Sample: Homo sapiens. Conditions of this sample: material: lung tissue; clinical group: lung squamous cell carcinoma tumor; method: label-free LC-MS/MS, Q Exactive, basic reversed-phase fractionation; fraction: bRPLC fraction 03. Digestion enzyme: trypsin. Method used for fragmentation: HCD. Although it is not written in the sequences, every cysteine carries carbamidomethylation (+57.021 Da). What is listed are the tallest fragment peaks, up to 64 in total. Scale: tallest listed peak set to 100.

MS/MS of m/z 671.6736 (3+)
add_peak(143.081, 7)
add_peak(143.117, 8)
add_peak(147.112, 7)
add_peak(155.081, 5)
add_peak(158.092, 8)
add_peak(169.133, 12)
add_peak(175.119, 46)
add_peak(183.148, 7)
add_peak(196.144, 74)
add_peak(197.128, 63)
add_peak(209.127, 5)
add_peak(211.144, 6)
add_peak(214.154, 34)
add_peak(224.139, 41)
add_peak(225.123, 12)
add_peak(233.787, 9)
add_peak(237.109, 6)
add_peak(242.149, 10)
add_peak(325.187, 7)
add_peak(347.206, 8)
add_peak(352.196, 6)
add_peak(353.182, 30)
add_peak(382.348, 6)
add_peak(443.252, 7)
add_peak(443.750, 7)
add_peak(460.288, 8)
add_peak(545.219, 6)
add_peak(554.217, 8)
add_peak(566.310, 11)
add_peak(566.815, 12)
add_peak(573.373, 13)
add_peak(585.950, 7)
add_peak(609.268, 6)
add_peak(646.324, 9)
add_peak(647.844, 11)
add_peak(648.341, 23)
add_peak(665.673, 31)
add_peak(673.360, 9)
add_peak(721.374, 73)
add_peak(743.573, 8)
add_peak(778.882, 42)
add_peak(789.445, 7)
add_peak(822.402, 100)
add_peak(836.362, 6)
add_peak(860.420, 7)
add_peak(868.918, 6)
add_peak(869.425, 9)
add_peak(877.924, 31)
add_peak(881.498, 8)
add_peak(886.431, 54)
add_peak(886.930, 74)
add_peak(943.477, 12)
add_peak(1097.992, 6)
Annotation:
mz,ion
175.119,y(1)+ +R
347.206,y(3)+ +AT
460.288,y(4)+ +L
573.373,y(5)+ +L
789.445,y(7)+ +SE
566.310,y(10)++ +GRE
647.844,y(11)++ +Y
721.374,y(12)++ +F
778.882,y(13)++ +D
822.402,y(14)++ +S
886.431,y(15)++ +Q
242.149,b(2)+ +QL
869.425,b(15)++
158.092,y(1)-NH3+
877.924,y(15)-NH3++
224.139,b(2)-H2O+
225.123,b(2)-NH3+
352.196,b(3)-H2O+
353.182,b(3)-NH3+
860.420,b(15)-H2O++
214.154,a(2)+
665.673,precursor-H2O+++
443.252,internal-SELL
566.815,y(10)++ isotope
886.930,y(15)++ isotope
Top hit: QLQSDFYGRESELLATR
ID confidence: near certain
Close rivals: -
Mods: none; Monoisotopic mass: 2011.9963 Da; Explained intensity: 67%; Backbone bonds with an ion: 12 of 16; Source protein: Early endosome antigen 1 (EEA1, Q15075); Position in protein: 1030-1046; Organism: Homo sapiens; Precursor neutral mass: 2011.999 Da; Order taken from the database: Q1-L2, G8-E10, S11-E12